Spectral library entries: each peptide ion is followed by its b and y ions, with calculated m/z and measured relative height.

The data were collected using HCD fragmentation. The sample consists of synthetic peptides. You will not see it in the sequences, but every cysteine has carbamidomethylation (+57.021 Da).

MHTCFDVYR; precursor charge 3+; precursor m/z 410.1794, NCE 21
-----
175.119,140 = y1
219.129,80 = y3^2
265.596,50 = b4^2
269.107,170 = b2
276.642,40 = y4^2
338.182,999 = y2
339.130,40 = b5^2
350.177,30 = y5^2
370.154,90 = b3
396.644,230 = b6^2
437.251,999 = y3
446.178,20 = b7^2
530.185,769 = b4
549.245,20 = y8^2
552.278,949 = y4
677.253,170 = b5
699.346,80 = y5
792.280,410 = b6
891.349,10 = b7
-----

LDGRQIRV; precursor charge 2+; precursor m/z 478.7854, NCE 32
-----
229.118,30 = b2
274.187,10 = y2
364.730,999 = y6^2
387.271,20 = y3
420.246,40 = b7^2
442.241,20 = b4
515.330,40 = y4
570.299,10 = b5
683.383,20 = b6
-----

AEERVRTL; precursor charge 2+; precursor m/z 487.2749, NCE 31
-----
132.102,70 = y1
201.087,209 = b2
233.150,93 = y2
322.714,186 = y5^2
371.204,163 = b6^2
387.235,999 = y6^2
389.251,70 = y3
421.728,116 = b7^2
488.319,116 = y4
-----

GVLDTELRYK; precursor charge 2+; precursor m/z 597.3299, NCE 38
-----
147.113,190 = y1
157.097,330 = b2
270.181,40 = b3
310.176,100 = y2
405.229,110 = y6^2
462.743,40 = y7^2
466.277,120 = y3
519.285,60 = y8^2
579.361,470 = y4
615.298,80 = b6
708.404,270 = y5
728.383,50 = b7
809.452,849 = y6
924.479,999 = y7
1037.563,629 = y8
-----

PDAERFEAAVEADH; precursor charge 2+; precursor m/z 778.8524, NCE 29
-----
156.077,999 = y1
213.087,32 = b2
271.104,380 = y2
284.124,16 = b3
342.141,270 = y3
458.712,48 = b8^2
471.183,190 = y4
494.230,127 = b9^2
543.764,48 = b10^2
569.268,48 = b5
570.252,79 = y5
572.773,32 = y10^2
608.286,79 = b11^2
641.289,48 = y6
643.804,16 = b12^2
672.813,428 = y12^2
701.318,63 = b13^2
712.326,48 = y7
730.326,32 = y13^2
845.379,79 = b7
916.416,63 = b8
987.453,174 = b9
988.437,63 = y9
1086.521,190 = b10
1215.564,254 = b11
1286.601,159 = b12
1401.628,555 = b13
-----

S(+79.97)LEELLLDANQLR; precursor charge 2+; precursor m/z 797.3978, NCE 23
-----
175.119,190 = y1
281.090,70 = b2
288.203,110 = y2
410.132,130 = b3
416.262,70 = y3
530.305,180 = y4
539.175,260 = b4
601.342,260 = y5
652.259,370 = b5
716.369,859 = y6
765.343,190 = b6
829.453,999 = y7
878.427,100 = b7
942.537,699 = y8
993.454,70 = b8
1055.621,290 = y9
1184.663,240 = y10
1306.593,50 = b11
1419.677,80 = b12
-----

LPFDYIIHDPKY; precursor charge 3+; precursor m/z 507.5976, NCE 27
-----
182.081,137 = y1
211.144,112 = b2
310.176,87 = y2
330.161,50 = y5^2
386.703,12 = y6^2
407.229,999 = y3
473.239,25 = b4
500.269,25 = b8^2
522.256,50 = y4
524.777,50 = y8^2
557.782,375 = b9^2
582.290,112 = y9^2
636.303,175 = b5
655.824,350 = y10^2
659.315,162 = y5
670.356,25 = b11^2
704.351,612 = y11^2
749.387,125 = b6
772.399,100 = y6
862.471,25 = b7
885.483,50 = y7
1048.546,37 = y8
1114.557,25 = b9
1163.573,62 = y9
1310.642,12 = y10
-----

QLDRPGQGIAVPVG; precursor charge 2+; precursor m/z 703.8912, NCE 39
-----
175.108,140 = y2
242.150,40 = b2
272.160,999 = y3
371.229,30 = y4
426.720,90 = b8^2
483.262,40 = b9^2
513.278,110 = b4
518.780,20 = b10^2
667.352,40 = b6
795.411,90 = b7
852.432,240 = b8
965.516,80 = b9
1036.553,340 = b10
1135.622,150 = b11
-----

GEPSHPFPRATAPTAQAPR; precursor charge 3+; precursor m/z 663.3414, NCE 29
-----
187.071,60 = b2
370.706,30 = y7^2
508.215,80 = b5
618.844,30 = y12^2
624.810,20 = b12^2
692.378,20 = y13^2
740.405,40 = y7
740.905,999 = y14^2
809.434,110 = y15^2
823.408,10 = b16^2
852.950,70 = y16^2
858.926,10 = b17^2
901.476,280 = y17^2
-----

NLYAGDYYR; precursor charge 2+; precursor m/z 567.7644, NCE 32
-----
175.119,70 = y1
228.134,280 = b2
338.182,20 = y2
391.198,180 = b3
501.246,220 = y3
616.273,30 = y4
673.294,350 = y5
744.331,669 = y6
907.394,999 = y7
-----

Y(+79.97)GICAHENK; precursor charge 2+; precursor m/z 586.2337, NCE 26
-----
147.113,210 = y1
261.156,470 = y2
301.058,140 = b2
379.666,130 = y6^2
390.198,250 = y3
414.142,300 = b3
436.208,270 = y7^2
464.719,300 = y8^2
527.257,460 = y4
574.173,100 = b4
598.294,519 = y5
645.210,90 = b5
758.325,999 = y6
782.269,280 = b6
871.409,60 = y7
911.312,320 = b7
928.431,60 = y8
1025.355,190 = b8
-----